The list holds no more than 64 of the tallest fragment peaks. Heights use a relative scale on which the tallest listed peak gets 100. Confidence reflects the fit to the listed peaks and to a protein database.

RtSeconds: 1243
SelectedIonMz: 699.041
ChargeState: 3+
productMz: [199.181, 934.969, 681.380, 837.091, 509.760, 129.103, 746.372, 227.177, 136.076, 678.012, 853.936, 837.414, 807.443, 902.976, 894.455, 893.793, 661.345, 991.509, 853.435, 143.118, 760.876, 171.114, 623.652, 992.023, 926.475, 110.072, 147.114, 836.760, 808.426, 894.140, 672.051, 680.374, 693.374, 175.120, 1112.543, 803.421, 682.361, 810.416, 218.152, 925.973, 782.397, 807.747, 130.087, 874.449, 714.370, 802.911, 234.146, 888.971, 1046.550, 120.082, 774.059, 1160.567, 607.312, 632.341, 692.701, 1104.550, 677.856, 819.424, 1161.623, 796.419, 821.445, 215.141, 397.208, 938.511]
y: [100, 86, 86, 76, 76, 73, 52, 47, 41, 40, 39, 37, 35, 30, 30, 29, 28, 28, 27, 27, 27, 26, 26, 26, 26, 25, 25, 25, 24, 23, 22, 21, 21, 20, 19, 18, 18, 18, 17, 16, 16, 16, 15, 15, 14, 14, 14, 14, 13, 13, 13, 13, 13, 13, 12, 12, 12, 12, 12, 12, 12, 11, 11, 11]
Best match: ILYTLHELGM(ox)TPNKAYSK (prob. 99%)
PTMs: oxidation on M10; Formula: C95H151N23O28S; Monoisotopic mass: 2094.0820 Da; Backbone bonds with an ion: 11 of 17; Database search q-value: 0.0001; Protein: DNA gyrase subunit A (gyrA, A0A8S0Y1R4); Protein positions: 50-67; Organism: Acididesulfobacillus acetoxydans; Precursor neutral mass: 2094.101 Da
Labelled peaks:
* 199.181 = a2
* 934.969 = y16++
* 129.103 = y1-H2O
* 746.372 = y13++
* 227.177 = b2
* 136.076 = imm(Y)
* 853.936 = y15++ 13C
* 807.443 = y7
* 902.976 = y16-CH4SO++
* 661.345 = y17+++
* 991.509 = y17++
* 853.435 = y15++
* 623.652 = y16+++
* 926.475 = y16-H2O++ 13C
* 110.072 = imm(H)
* 147.114 = y1
* 693.374 = b12++
* 1112.543 = y10
* 925.973 = y16-H2O++
* 130.087 = y1-NH3
* 714.370 = y13-CH4SO++
* 802.911 = y14++
* 234.146 = y2
* 397.208 = y3

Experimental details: The sample originates from Acididesulfobacillus acetoxydans. The sample: strain: DSM 29876; material: cells; medium: anoxic basal medium with glycerol and yeast extract; time: mid-exponential phase; treatment: sulfate as electron acceptor (20 mM sulfate). The sample was digested using trypsin. Instrument and fragmentation method: Orbitrap Exploris 480, HCD.